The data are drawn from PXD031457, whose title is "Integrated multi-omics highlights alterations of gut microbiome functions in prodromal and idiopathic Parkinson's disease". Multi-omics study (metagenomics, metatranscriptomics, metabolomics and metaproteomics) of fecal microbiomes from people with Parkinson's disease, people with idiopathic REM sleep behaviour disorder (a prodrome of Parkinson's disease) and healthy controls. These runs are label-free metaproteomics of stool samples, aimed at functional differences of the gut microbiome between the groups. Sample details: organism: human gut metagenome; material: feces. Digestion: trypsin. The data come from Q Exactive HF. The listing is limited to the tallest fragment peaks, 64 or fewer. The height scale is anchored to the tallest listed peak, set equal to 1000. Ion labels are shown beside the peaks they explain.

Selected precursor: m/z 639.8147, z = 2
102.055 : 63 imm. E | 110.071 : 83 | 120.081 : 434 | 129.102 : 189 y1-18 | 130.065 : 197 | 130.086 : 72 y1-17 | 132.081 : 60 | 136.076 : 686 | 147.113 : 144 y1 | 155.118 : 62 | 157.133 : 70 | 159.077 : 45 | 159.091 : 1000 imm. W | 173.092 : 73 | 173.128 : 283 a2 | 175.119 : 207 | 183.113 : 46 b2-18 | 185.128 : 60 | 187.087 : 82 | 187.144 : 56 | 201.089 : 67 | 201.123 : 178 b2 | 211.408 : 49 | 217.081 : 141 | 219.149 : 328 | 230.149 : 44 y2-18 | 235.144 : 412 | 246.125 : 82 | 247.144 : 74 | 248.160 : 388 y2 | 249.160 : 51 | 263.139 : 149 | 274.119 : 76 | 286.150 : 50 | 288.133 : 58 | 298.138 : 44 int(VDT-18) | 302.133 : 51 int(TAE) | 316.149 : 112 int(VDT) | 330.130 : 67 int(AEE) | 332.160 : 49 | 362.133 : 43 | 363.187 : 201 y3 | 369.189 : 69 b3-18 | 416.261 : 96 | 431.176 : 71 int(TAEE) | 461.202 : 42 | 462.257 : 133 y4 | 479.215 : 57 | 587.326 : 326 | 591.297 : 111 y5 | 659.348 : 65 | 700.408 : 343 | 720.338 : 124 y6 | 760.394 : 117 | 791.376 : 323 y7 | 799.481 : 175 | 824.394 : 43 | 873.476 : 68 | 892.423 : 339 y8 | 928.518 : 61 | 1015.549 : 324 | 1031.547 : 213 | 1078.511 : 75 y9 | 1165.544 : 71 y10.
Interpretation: LSWTAEEVDTK 99%
Modifications: none; Matched intensity: 43%; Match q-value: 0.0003; Stretches of unproven order: none